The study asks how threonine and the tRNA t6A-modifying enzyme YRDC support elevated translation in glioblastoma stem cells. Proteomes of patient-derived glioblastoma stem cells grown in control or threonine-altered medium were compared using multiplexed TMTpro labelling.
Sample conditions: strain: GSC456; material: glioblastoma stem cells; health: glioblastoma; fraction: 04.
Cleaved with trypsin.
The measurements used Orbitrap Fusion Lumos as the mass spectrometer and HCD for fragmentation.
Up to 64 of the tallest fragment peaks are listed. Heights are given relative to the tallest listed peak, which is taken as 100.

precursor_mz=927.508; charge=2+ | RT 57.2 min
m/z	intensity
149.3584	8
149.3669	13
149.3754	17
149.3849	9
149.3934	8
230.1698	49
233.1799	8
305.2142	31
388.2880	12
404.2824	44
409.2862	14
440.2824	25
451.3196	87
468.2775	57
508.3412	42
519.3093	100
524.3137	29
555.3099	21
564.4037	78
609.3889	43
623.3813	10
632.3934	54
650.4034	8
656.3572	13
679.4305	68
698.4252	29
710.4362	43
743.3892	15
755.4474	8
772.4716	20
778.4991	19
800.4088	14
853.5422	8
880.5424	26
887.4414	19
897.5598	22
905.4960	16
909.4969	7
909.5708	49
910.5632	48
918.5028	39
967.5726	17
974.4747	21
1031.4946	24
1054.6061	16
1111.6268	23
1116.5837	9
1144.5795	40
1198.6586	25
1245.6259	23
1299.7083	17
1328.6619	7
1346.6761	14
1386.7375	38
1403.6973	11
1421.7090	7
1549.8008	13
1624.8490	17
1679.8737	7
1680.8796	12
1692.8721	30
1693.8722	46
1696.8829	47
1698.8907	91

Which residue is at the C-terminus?
Lysine, symbol K.

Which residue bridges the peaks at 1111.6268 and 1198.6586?
The two peaks differ by 87.0318; this matches serine (S), residue mass 87.0320.

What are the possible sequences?
(+304.21)-YSTSGSSGLTTGK(+304.21) [0.99]

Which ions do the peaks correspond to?
305.2142 (tag ion); 440.2824 (a1+); 451.3196 (y1+); 468.2775 (b1+); 508.3412 (y2+); 555.3099 (b2+); 609.3889 (y3+); 656.3572 (b3+); 710.4362 (y4+); 743.3892 (b4+); 800.4088 (b5+); 880.5424 (y6+); 887.4414 (b6+); 918.5028 (prec-H2O++); 967.5726 (y7+); 974.4747 (b7+); 1031.4946 (b8+); 1054.6061 (y8+); 1111.6268 (y9+); 1116.5837 (a9+); 1144.5795 (b9+); 1198.6586 (y10+); 1245.6259 (b10+); 1299.7083 (y11+); 1328.6619 (b11-H2O+); 1346.6761 (b11+); 1386.7375 (y12+); 1403.6973 (b12+)

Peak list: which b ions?
b1, b2, b3, b4, b5, b6, b7, b8, b9, b10, b11 and b12.

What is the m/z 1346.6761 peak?
At m/z 1346.6761 the ion is b11+, which denotes the first 11 residues (YSTSGSSGLTT), charge 1+.

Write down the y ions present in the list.
y1, y2, y3, y4, y6, y7, y8, y9, y10, y11 and y12.